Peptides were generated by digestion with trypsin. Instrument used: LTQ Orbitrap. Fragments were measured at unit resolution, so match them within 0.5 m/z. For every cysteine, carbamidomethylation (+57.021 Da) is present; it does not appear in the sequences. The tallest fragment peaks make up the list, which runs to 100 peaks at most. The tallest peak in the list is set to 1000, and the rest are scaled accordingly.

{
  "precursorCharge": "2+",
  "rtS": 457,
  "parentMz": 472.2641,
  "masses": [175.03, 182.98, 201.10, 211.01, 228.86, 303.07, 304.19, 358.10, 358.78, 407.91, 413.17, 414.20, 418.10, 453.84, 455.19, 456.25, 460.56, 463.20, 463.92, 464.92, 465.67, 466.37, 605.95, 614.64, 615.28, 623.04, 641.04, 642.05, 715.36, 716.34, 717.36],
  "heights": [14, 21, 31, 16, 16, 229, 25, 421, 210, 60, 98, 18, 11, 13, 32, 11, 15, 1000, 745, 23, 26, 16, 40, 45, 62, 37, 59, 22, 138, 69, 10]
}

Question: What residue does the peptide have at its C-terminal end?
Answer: Arginine, written R.

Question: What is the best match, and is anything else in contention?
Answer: EVPSIDKR
Estimated confidence: 99%

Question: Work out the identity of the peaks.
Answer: precursor-H2O++ = 463.20; y6++ = 358.10; y2 = 303.07; y6 = 715.36; b4 = 413.17; y6 isotope = 716.34; y7++ = 407.91; b6 = 641.04; b6-H2O = 623.04; a2 = 201.10; b6 isotope = 642.05; b4 isotope = 414.20; y1 = 175.03; y3 = 418.10

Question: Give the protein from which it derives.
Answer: Citrate synthase (gltA, A0A2A4AFR7, Ralstonia pickettii), residues 426 to 433.